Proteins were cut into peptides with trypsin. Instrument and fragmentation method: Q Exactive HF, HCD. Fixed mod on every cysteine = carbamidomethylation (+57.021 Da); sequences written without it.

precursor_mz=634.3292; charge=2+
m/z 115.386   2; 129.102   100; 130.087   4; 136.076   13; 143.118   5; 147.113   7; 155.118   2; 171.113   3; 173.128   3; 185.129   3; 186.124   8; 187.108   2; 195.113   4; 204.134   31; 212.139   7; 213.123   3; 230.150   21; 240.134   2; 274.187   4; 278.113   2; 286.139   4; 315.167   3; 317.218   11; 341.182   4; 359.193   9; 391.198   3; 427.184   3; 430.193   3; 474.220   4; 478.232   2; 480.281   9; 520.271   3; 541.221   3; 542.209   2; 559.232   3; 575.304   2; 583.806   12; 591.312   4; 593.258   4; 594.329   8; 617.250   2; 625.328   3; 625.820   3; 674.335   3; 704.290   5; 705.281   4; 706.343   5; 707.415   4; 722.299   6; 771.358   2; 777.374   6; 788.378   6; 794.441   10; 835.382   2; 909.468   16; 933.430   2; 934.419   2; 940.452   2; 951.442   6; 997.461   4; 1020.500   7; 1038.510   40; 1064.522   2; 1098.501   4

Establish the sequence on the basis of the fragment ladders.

Taking the precursor at m/z 634.3292 with its charge of 2+, we get a neutral mass of 1266.644 Da.

y-ion ladder, read starting at the C-terminus, from H2O plus a proton (19.018):
y1 147.113: +128.095 = K
y2 204.134: +57.021 = G
y3 317.218: +113.084 = L/I
y4 480.281: +163.063 = Y
y5 594.329: +114.048 = N
y6 707.415: +113.086 = L/I
y7 794.441: +87.026 = S
y8 909.468: +115.027 = D
y9 1038.510: +129.042 = E
End of the y ladder to MH+: 229.14 = possibly K + T (order not shown)

Stepping through the b ions from the N-terminus, beginning from a proton (1.007):
b2 230.150: +229.143 = possibly K + T (order not shown)
b3 359.193: +129.043 = E
b4 474.220: +115.027 = D
b6 674.335: +200.115 = possibly L/I + S, or T + V (order not shown)
b7 788.378: +114.043 = N
b8 951.442: +163.064 = Y
b9 1064.522: +113.080 = L/I
Delta mass, final b ion to full peptide (MH+ minus water): 185.12 = possibly G + K (order not shown)

Reading, N- to C-terminus: (229.143 Da)EDSLNYLGK (unresolved stretches are given as masses). I and L are not distinguished.

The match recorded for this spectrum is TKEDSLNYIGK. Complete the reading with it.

229.143 Da is TK, whose residues add up to 229.143.
Whole peptide: calculated 1266.646 Da, measured 1266.644.

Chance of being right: 99%
Ions assigned: 129.102 -> y1-H2O+ | 1038.510 -> y9+ | 204.134 -> y2+ | 230.150 -> b2+ | 909.468 -> y8+ | 136.076 -> Imm-Y | 583.806 -> y10++ | 317.218 -> y3+ | 794.441 -> y7+ | 359.193 -> b3+ | 480.281 -> y4+ | 186.124 -> y2-H2O+ | 594.329 -> y5+ | 212.139 -> b2-H2O+ | 1020.500 -> y9-H2O+ | 147.113 -> y1+ | 788.378 -> b7+ | 951.442 -> b8+ | 143.118 -> int. IG-CO | 130.087 -> y1-NH3+ | 341.182 -> b3-H2O+ | 474.220 -> b4+ | 707.415 -> y6+ | 391.198 -> int. LNY | 171.113 -> int. IG | 315.167 -> int. SLN | 213.123 -> b2-NH3+ | 625.328 -> prec-H2O++ | 625.820 -> prec-NH3++ | 674.335 -> b6+ | 430.193 -> int. DSLN | 278.113 -> int. NY | 478.232 -> int. SLNY | 1064.522 -> b9+ | 934.419 -> b8-NH3+ | 771.358 -> b7-NH3+ | 187.108 -> y2-NH3+ | 933.430 -> b8-H2O+